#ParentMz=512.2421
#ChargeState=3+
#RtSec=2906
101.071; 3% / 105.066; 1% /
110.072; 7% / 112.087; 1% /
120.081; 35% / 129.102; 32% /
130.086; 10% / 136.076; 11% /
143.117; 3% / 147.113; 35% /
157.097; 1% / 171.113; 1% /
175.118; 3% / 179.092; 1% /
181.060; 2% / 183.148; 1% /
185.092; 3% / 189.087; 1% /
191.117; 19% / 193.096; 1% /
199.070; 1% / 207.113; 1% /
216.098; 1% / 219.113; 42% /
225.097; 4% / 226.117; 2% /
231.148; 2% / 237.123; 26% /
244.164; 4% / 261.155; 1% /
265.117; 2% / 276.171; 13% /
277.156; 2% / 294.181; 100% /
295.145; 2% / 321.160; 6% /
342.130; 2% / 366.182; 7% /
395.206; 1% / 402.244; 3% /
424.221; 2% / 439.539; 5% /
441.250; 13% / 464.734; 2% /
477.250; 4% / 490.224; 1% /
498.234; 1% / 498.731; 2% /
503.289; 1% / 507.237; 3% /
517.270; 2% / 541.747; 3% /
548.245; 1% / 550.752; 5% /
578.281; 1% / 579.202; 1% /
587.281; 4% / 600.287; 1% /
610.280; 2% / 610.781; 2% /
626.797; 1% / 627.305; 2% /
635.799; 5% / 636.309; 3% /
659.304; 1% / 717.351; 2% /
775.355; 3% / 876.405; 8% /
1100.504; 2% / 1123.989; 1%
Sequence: TYAVSHTQ[Deamidated]EDLNR
Match confidence: 95%
Modifications: deamidation on Q8; Formula: C64H99N19O25; Theoretical neutral mass: 1533.7060 Da; Share of listed intensity explained: 20%; Bonds covered: 9 of 12; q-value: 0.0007; Neutral mass: 1533.704 Da
Fragment annotation:
- H immonium, 110.07
- R-NH3 immonium, 112.09
- Y immonium, 136.08
- y1, 175.12
- a2, 237.12
- b2, 265.12
- b6-H2O 2+, 321.16
- y3, 402.24
- y8-H2O 2+, 498.23
- y8-H2O 2+ 13C, 498.73
- y8 2+, 507.24
- y4, 517.27
- y9-H2O 2+, 541.75
- y9 2+, 550.75
- y10 2+, 600.29
- y11-H2O 2+, 626.80
- y11 2+, 635.80
- b6, 659.30
- y6, 775.36
- y7, 876.41
- y9, 1100.50

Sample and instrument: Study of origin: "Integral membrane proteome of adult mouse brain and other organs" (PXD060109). The biological source of the sample is Mus musculus. Experimental condition: genotype: wild type; material: intestine; extract: integral membrane fraction (carbonate-extracted); time: adult. Proteolysis was carried out with trypsin.